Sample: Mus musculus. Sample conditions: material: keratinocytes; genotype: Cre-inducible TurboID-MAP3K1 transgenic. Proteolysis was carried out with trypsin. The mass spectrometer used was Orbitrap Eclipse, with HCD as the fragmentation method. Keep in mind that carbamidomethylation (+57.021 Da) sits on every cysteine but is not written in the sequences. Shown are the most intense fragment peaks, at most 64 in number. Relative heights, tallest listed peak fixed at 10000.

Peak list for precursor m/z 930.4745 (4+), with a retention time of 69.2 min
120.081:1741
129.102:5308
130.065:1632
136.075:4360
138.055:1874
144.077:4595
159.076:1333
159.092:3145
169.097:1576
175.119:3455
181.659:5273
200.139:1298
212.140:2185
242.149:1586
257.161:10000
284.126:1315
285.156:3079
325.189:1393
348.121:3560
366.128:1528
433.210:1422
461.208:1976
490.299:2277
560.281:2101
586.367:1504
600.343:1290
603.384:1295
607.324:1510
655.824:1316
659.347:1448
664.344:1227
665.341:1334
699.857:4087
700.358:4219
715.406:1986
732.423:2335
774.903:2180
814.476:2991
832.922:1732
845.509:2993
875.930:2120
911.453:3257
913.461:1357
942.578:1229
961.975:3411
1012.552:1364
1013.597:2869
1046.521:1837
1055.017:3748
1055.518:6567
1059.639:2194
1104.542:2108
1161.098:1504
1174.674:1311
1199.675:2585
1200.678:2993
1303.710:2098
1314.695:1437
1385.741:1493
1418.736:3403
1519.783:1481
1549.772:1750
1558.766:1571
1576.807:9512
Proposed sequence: AM(ox)ELKPLNVSNNALVWTASDYADGEAKVEQLAVR
Match probability: 99%
Close rivals: nothing close
Modifications: oxidation on M2
Precursor mass error: +0.4 ppm
Explained intensity: 60%
Backbone bonds with an ion: 21 of 33
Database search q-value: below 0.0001
Residues the ladder does not order: A1-E3, K5-V9, S10-N11, S19-D20, G24-E25, Q30-V33
Ions assigned: y2-NH3+ 257.16 | y19++ 13C 1055.52 | immonium Y 136.08 | b13++ 13C 700.36 | b13++ 699.86 | y19++ 1055.02 | b3+ 348.12 | y1+ 175.12 | y18++ 961.98 | y17++ 911.45 | immonium W 159.09 | y11+ 13C 1200.68 | y7+ 814.48 | y9+ 1013.60 | y11+ 1199.68 | y14++ 774.90 | y16++ 875.93 | y20++ 1104.54 | y6+ 715.41 | b4+ 461.21 | y19-NH3++ 1046.52 | QL internal 242.15 | b29-NH3++ 1558.77 | SDY internal 366.13 | b11++ 607.32 | y5+ 586.37 | y21++ 1161.10 | y13+ 1385.74 | y12+ 1314.70 | a4+ 433.21 | PLN internal 325.19 | b9+ 1012.55 | AS internal 159.08 | b12-NH3++ 655.82 | b3-CH4SO+ 284.13 | AK internal 200.14 | y11++ 600.34 | y8+ 942.58 | b12++ 664.34